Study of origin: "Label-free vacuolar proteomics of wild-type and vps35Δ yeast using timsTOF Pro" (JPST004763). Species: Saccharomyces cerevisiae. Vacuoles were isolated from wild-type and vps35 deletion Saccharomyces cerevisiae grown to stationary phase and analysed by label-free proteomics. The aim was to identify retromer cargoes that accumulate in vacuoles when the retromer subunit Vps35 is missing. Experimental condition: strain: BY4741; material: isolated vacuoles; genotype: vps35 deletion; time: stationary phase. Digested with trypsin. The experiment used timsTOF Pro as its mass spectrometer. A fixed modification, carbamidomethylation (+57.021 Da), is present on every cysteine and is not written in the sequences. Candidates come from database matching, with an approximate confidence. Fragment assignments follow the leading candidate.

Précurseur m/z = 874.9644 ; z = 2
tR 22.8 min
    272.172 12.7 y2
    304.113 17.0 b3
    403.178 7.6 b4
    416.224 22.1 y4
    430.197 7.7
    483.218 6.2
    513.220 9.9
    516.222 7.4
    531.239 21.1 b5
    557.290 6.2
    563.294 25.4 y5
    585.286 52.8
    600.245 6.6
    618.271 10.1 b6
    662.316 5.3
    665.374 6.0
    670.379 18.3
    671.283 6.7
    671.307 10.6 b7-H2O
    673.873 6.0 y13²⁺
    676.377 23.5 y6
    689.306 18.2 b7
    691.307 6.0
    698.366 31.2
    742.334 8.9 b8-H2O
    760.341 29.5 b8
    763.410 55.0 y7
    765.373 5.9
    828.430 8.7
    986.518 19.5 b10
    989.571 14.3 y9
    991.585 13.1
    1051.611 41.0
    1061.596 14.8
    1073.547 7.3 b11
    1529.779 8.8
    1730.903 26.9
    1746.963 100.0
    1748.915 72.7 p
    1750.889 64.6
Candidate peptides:
- TSDVQSAALISIFGSPR (0.99)
Chemical formula: C76H125N21O26; Error: +2.2 ppm; Share of listed intensity explained: 46%; Cleavages seen: 11 of 16; Neutral mass: 1747.914 Da